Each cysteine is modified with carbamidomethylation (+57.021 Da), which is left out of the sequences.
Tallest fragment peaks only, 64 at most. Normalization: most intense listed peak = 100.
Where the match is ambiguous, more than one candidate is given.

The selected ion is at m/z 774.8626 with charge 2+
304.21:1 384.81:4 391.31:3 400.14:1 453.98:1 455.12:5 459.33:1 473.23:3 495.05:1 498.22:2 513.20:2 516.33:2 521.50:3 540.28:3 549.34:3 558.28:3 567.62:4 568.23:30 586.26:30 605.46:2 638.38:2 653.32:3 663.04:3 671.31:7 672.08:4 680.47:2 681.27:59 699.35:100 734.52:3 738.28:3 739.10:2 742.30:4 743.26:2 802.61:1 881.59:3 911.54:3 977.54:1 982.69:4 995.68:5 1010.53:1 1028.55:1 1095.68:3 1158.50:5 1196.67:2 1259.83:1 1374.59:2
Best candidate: STTTYNFETLSER (probable)
Molecular formula: C66H101N17O26
Monoisotopic mass: 1547.7104 Da
Precursor mass error: +0.2 ppm
Bonds covered: 5 of 12
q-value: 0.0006
Protein's organism: Bacillus subtilis
Specificity: one end was not made by the enzyme
Fragment ions:
304.21 1 ?
384.81 4 ?
391.31 3 ?
400.14 1 ?
453.98 1 ?
455.12 5 ?
459.33 1 ?
473.23 3 ?
495.05 1 ?
498.22 2 ?
513.20 2 ?
516.33 2 ?
521.50 3 ?
540.28 3 ?
549.34 3 ?
558.28 3 ?
567.62 4 ?
568.23 30 ?
586.26 30 ?
605.46 2 y(5)
638.38 2 ?
653.32 3 ?
663.04 3 ?
671.31 7 ?
672.08 4 ?
680.47 2 ?
681.27 59 y(11)(2+)
699.35 100 ?
734.52 3 y(6)
738.28 3 ?
739.10 2 ?
742.30 4 ?
743.26 2 ?
802.61 1 ?
881.59 3 y(7)
911.54 3 ?
977.54 1 y(8)-18
982.69 4 ?
995.68 5 y(8)
1010.53 1 ?
1028.55 1 b(9)-17
1095.68 3 ?
1158.50 5 ?
1196.67 2 ?
1259.83 1 ?
1374.59 2 ?

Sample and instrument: Material from Bacillus subtilis subsp. subtilis str. 168 was analysed. Experimental condition: strain: 168; material: cells; medium: LB; extract: anti-FLAG affinity pull-down, in-gel tryptic digest. Proteins were proteolysed with trypsin. The mass spectrometer was Q Exactive Plus. Fragment m/z values are accurate only to about 0.5.